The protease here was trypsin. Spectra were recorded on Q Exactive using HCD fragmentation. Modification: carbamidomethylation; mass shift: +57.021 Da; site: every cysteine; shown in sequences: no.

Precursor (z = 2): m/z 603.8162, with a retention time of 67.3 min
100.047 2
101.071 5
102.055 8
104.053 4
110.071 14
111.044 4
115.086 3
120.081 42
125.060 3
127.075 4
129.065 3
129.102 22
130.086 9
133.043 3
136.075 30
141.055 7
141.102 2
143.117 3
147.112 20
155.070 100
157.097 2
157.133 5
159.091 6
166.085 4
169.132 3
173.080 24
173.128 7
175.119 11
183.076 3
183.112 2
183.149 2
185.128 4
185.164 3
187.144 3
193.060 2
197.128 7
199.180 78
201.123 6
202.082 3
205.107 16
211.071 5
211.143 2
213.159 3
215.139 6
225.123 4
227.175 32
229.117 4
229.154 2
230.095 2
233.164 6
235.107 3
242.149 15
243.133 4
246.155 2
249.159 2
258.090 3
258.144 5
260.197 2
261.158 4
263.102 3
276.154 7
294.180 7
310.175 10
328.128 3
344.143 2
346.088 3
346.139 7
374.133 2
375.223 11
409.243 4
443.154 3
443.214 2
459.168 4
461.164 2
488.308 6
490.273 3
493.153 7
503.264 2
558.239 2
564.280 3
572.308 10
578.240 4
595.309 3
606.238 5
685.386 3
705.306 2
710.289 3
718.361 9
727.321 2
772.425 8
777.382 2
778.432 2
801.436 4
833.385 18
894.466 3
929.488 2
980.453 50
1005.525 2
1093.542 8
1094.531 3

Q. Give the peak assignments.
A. 102.055 (Imm-E), 120.081 (Imm-F), 129.102 (y1-H2O), 130.086 (y1-NH3), 147.112 (y1), 199.180 (a2), 227.175 (b2), 258.144 (y2-H2O), 276.154 (y2), 344.143 (int(DDI)), 346.088 (int(DDD)), 375.223 (y3), 443.214 (int(DDIV)), 459.168 (int(DDDI)), 488.308 (y4), 493.153 (int(FDDD)), 718.361 (y6), 833.385 (y7), 980.453 (y8), 1093.542 (y9)

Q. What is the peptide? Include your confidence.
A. LLFDDDIVEK
How sure: 99%

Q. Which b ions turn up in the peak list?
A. b2.